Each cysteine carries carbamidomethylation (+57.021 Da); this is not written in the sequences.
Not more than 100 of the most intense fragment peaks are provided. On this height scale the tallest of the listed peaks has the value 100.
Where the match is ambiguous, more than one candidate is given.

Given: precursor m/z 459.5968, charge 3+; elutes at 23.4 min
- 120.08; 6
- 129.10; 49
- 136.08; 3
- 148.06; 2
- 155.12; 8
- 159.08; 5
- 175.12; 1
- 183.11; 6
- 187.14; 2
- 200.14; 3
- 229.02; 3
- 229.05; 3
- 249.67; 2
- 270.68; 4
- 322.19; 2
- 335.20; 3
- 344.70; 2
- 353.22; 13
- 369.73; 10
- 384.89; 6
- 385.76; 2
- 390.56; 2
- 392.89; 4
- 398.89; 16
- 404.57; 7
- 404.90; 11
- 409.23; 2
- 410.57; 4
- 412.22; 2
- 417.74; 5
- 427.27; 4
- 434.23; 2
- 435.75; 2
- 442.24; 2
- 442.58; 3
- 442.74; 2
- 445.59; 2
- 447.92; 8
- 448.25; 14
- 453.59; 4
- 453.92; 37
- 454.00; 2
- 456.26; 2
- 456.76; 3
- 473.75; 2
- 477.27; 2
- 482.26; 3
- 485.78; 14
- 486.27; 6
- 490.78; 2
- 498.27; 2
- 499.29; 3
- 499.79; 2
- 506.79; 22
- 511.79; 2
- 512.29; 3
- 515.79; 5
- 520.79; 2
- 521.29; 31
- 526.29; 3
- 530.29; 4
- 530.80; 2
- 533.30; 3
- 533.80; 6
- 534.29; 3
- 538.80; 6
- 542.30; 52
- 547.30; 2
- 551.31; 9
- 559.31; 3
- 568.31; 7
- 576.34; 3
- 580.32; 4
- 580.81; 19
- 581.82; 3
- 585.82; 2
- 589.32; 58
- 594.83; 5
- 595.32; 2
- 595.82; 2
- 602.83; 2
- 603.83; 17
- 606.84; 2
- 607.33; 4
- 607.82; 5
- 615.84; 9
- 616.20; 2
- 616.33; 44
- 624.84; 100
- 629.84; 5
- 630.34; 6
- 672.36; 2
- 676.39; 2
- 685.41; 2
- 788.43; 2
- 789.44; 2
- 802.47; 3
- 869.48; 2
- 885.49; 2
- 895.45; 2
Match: KATLEEARRRF (99%)
Modifications: none; Share of listed intensity explained: 42%; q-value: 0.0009; Protein match: Puromycin-sensitive aminopeptidase (NPEPPS, P55786); Residues: 719-729; Species: Homo sapiens; Observed mass: 1375.769 Da; Stretches of unproven order: A7-R9, R10-F11
Peak labels: imm. F = 120.08; b2-NH3 = 183.11; b2 = 200.14; y2 = 322.19; y5-NH3++ = 344.70; y5++ = 353.22; y6-NH3++ = 409.23; y6++ = 417.74; precursor-H2O+++ = 453.59; precursor-NH3+++ = 453.92; y7++ = 482.26; b5-NH3 = 526.29; y8-NH3++ = 530.29; y8++ = 538.80; y9-H2O++ = 580.32; y9-NH3++ = 580.81; y9++ = 589.32; y10-H2O++ = 615.84; y10-NH3++ = 616.33; y10++ = 624.84; b6 = 672.36

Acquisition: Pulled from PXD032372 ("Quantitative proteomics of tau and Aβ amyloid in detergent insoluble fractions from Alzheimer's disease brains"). The sample was obtained from Homo sapiens. Recorded for this sample: material: frontal cortex; clinical group: Alzheimer's disease. The protease used was Lys-N. Note that the data were acquired on Orbitrap Eclipse with HCD fragmentation.